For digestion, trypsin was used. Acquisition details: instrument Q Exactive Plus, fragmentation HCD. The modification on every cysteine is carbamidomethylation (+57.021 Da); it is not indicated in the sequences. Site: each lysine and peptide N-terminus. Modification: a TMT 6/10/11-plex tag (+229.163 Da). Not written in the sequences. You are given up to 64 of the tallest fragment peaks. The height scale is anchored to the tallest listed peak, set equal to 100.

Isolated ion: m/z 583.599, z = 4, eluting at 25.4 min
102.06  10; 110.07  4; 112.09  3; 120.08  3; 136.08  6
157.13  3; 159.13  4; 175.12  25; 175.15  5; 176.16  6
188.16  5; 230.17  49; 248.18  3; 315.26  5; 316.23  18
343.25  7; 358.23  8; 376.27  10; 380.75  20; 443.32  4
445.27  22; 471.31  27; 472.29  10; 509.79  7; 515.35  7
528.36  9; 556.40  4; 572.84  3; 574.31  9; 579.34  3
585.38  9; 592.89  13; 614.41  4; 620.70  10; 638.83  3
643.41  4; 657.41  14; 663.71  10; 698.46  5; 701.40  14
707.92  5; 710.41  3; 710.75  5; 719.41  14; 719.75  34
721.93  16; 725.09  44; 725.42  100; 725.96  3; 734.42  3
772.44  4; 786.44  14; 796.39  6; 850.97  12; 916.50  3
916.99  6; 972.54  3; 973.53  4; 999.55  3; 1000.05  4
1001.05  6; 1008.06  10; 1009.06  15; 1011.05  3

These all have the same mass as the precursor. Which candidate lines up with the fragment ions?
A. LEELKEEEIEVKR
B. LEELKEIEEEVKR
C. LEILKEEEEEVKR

Result: C, LEILKEEEEEVKR. Series b and y, matched ions: 10 for A, 14 for B and 20 for C.

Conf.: confident, 99%
Peak identities:
230.17 → whole tag
719.75 → b_12(3+)
175.12 → y_1
445.27 → y_5(2+)
380.75 → y_4(2+)
316.23 → y_3(2+)
721.93 → b_8(2+)
657.41 → b_7(2+)
786.44 → b_9(2+)
592.89 → b_6(2+)
850.97 → b_10(2+)
102.06 → immonium E
472.29 → b_2
663.71 → y_12(3+)
620.70 → y_11(3+)
585.38 → b_3
528.36 → b_5(2+)
574.31 → y_7(2+)
509.79 → y_6(2+)
515.35 → y_2-NH3
343.25 → b_1
698.46 → b_4
315.26 → a_1
614.41 → y_3-NH3
112.09 → immonium R-NH3
579.34 → parent-NH3(4+)
638.83 → y_8(2+)